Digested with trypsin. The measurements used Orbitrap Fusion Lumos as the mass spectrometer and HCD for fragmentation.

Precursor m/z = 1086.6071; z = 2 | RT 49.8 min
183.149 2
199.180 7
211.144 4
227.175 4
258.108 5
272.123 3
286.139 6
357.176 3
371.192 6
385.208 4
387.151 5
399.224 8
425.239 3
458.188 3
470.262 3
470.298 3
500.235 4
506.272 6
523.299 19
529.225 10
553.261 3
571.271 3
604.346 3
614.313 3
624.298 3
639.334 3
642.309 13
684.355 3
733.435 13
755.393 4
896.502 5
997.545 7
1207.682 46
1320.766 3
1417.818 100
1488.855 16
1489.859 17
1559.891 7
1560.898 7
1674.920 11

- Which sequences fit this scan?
  LIGDVDAAPIPLTYPIPPGPR
Chance of being right: 0.99
Not ruled out: nothing close

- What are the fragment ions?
  523.299 -> y5; 733.435 -> y7; 896.502 -> y8; 997.545 -> y9; 1207.682 -> y11; 604.346 -> y11²⁺; 1320.766 -> y12; 1417.818 -> y13; 1488.855 -> y14; 1559.891 -> y15; 1674.920 -> y16; 227.175 -> b2; 399.224 -> b4; 684.355 -> b7; 755.393 -> b8; 506.272 -> y5-NH3; 199.180 -> a2; 183.149 -> internal PI-CO; 211.144 -> internal PI; 258.108 -> internal DAA; 272.123 -> internal GDV; 286.139 -> internal IGD; 357.176 -> internal VDAA; 385.208 -> internal IGDV; 387.151 -> internal GDVD; 1489.859 -> y14 M+1; 1560.898 -> y15 M+1

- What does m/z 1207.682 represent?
  Ion: y11. m/z: 1207.682. Corresponds to the last 11 residues (PLTYPIPPGPR), charge 1+.

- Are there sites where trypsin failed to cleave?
  Zero.

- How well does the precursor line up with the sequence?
  The error is +0.3 ppm relative to the theoretical m/z of 1086.6068.

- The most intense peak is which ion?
  The ion observed at m/z 1417.818 is y13. It represents the last 13 residues (PIPLTYPIPPGPR), charge 1+.